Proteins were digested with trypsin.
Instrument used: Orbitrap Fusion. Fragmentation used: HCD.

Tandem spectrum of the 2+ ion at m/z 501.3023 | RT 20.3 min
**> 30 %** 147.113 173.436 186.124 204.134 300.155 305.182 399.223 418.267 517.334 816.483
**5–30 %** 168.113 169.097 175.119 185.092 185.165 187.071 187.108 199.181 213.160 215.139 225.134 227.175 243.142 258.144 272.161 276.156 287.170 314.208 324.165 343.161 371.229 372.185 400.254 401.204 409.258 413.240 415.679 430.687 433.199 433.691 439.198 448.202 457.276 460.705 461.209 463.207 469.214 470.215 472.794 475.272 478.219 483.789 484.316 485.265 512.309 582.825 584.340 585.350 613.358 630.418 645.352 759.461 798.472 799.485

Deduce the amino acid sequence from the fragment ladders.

The 2+ precursor at m/z 501.3023 corresponds to a neutral mass of 1000.590 Da.

The y-ion series, read from the C-terminus, with a start of 19.018 (water plus a proton):
y1 147.113: +128.095 = K
y2 204.134: +57.021 = G
y3 305.182: +101.048 = T
y4 418.267: +113.085 = L/I
y5 517.334: +99.067 = V
y6 630.418: +113.084 = L/I
y7 759.461: +129.043 = E
y8 816.483: +57.022 = G
MH+ exceeds the last y ion by 185.11, corresponding to a gap that may be G + K (this step gives no order)

b fragments, read from the N-terminus, starting with one proton (1.007):
b2 186.124: +185.117 = a gap that may be G + K (this step gives no order)
b3 243.142: +57.018 = G
b4 372.185: +129.043 = E
b6 584.340: +212.155 = a gap that may be L/I + V (this step gives no order)
b8 798.472: +214.132 = a gap that may be L/I + T (this step gives no order)
Subtracting water and the last b ion from MH+: 185.11 = a gap that may be G + K (this step gives no order)

Together the steps give (185.117 Da)GELVLTGK, with each open stretch written as its mass. Mass does not tell L from I, so L stands for either.

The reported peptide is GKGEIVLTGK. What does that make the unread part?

GK accounts for the 185.117 gap (calc. 185.116).
Calculated mass 1000.592 Da; observed 1000.590 Da.

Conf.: 0.99
Peak annotations:
  147.113 y1
  204.134 y2
  305.182 y3
  418.267 y4
  517.334 y5
  630.418 y6
  759.461 y7
  816.483 y8
  472.794 y9 2+
  186.124 b2
  243.142 b3
  372.185 b4
  584.340 b6
  798.472 b8
  187.108 y2-NH3
  287.170 y3-H2O
  400.254 y4-H2O
  371.229 y7-H2O 2+
  168.113 b2-H2O
  169.097 b2-NH3
  225.134 b3-H2O
  185.165 int. IV-CO
  187.071 int. GE
  213.160 int. IV
  215.139 int. LT
  272.161 int. LTG
  300.155 int. GEI
  314.208 int. VLT
  399.223 int. GEIV